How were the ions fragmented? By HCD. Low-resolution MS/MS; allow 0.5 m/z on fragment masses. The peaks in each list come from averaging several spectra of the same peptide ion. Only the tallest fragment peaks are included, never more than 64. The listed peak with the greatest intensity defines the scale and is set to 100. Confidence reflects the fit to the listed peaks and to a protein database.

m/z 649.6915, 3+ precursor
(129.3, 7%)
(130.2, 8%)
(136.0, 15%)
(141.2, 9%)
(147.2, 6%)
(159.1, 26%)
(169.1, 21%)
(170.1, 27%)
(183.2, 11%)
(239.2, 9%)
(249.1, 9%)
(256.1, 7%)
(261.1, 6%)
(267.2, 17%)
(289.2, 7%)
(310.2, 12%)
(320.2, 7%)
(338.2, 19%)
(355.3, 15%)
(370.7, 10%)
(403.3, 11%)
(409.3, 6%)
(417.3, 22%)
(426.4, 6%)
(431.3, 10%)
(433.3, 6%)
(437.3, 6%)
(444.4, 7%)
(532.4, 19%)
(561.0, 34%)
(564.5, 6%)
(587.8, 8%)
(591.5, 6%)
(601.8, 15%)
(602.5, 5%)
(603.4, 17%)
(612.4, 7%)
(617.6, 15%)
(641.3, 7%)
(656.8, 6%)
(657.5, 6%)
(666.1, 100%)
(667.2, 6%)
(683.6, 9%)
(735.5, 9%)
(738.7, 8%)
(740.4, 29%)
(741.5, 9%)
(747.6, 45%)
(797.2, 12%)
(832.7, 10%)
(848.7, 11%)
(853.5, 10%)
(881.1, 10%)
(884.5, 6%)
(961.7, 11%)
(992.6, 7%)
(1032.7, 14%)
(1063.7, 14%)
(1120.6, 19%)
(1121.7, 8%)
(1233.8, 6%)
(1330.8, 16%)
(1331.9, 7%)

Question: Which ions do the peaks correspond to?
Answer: y1-NH3 (130.2), y1 (147.2), W immonium (159.1), b3 (355.3), y4 (417.3), a4 (426.4), y13+++ (444.4), y5 or y10++ (532.4), y11++ (561.0), y17+++ (587.8), y6 (603.4), y12++ (617.6), y13++ (666.1), y14-H2O++ (738.7), y7 (740.4), y7 M+1 (741.5), y14++ (747.6), y15++ (797.2), y16++ (832.7), y8 (853.5), y17++ (881.1), b8 (884.5), y10 (1063.7), y11 (1120.6), y11 M+1 (1121.7), y12 (1233.8), y13 (1330.8), y13 M+1 (1331.9)

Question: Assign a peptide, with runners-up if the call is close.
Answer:
#1 WPAVYPIGPLIHADGGRK, 0.99

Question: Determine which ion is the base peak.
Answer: At m/z 666.1: y13++, corresponding to the last 13 residues (PIGPLIHADGGRK), charge 2+.

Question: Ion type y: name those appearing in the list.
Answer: y1, y4, y6, y7, y8, y10, y11, y12, y13, y14, y15, y16 and y17.

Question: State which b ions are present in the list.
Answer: b3 and b8.

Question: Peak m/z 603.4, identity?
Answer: The ion at m/z 603.4 is y6, corresponding to the last 6 residues (ADGGRK), charge 1+.